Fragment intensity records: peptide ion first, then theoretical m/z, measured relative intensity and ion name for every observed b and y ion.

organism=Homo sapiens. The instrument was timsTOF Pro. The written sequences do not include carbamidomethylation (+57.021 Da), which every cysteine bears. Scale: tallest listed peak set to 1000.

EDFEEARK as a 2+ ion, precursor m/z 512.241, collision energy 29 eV
[894.43,528] "y7"
[779.40,487] "y6"
[632.34,1000] "y5"
[503.29,441] "y4"
[374.25,431] "y3"
[245.08,508] "b2"

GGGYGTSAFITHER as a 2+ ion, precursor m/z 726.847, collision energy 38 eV
[1281.62,78] "y11"
[1149.53,368] "b12"
[1118.56,686] "y10"
[1061.54,407] "y9"
[1012.47,256] "b11"
[960.49,527] "y8"
[911.43,322] "b10"
[873.46,826] "y7"
[802.42,360] "y6"
[798.34,89] "b9"
[655.35,574] "y5"
[651.27,202] "b8"
[580.24,271] "b7"
[542.27,1000] "y4"
[493.20,310] "b6"
[441.22,267] "y3"
[392.16,329] "b5"
[304.16,465] "y2"

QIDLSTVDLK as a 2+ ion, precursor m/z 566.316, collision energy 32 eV
[1003.57,262] "y9"
[890.48,240] "y8"
[775.46,612] "y7"
[662.37,1000] "y6"
[575.34,503] "y5"
[557.29,618] "b5"
[474.29,787] "y4"
[375.22,891] "y3"
[260.20,459] "y2"
[242.15,519] "b2"

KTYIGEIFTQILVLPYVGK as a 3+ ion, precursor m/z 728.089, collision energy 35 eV
[1407.79,350] "b12"
[1294.70,529] "b11"
[1181.62,401] "b10"
[1129.70,580] "y10"
[1001.64,248] "y9"
[952.51,395] "b8"
[888.56,115] "y8"
[805.45,548] "b7"
[775.47,478] "y7"
[692.36,465] "b6"
[676.40,446] "y6"
[647.86,783] "b11++"
[565.35,682] "y10++"
[563.32,388] "y5"
[527.28,1000] "b9++"
[506.30,510] "b4"
[466.27,274] "y4"

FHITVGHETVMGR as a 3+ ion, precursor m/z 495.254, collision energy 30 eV
[1199.62,235] "y11"
[1086.54,201] "y10"
[985.49,339] "y9"
[886.42,211] "y8"
[829.40,315] "y7"
[792.42,588] "b7"
[692.34,630] "y6"
[655.36,228] "b6"
[655.32,183] "b12++"
[600.31,346] "y11++"
[598.33,225] "b5"
[563.30,491] "y5"
[543.77,395] "y10++"
[499.27,273] "b4"
[493.25,429] "y9++"
[462.25,346] "y4"
[443.71,488] "y8++"
[415.20,401] "y7++"
[398.22,754] "b3"
[363.18,1000] "y3"
[285.13,270] "b2"
[282.15,149] "y5++"

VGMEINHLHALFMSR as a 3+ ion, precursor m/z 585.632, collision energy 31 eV
[1225.63,191] "y10"
[1111.58,575] "y9"
[974.52,224] "y8"
[894.45,281] "b8"
[861.44,495] "y7"
[828.41,334] "y14++"
[799.90,395] "y13++"
[734.38,508] "y12++"
[724.38,475] "y6"
[669.86,1000] "y11++"
[653.34,445] "y5"
[613.32,294] "y10++"
[608.32,314] "b11++"
[556.30,318] "y9++"
[540.26,100] "y4"
[487.77,244] "y8++"
[391.19,201] "b7++"
[262.15,572] "y2"

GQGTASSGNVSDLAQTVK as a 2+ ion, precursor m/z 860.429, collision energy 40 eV
[1376.70,382] "y14"
[1305.66,317] "y13"
[1131.60,1000] "y11"
[861.47,789] "y8"
[760.32,455] "b9"
[546.32,772] "y5"
[347.23,496] "y3"

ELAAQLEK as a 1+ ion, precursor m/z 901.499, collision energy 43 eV
[755.39,602] "b7"
[659.37,854] "y6"
[626.35,505] "b6"
[588.34,650] "y5"
[517.30,806] "y4"
[513.27,825] "b5"
[389.24,815] "y3"
[385.21,1000] "b4"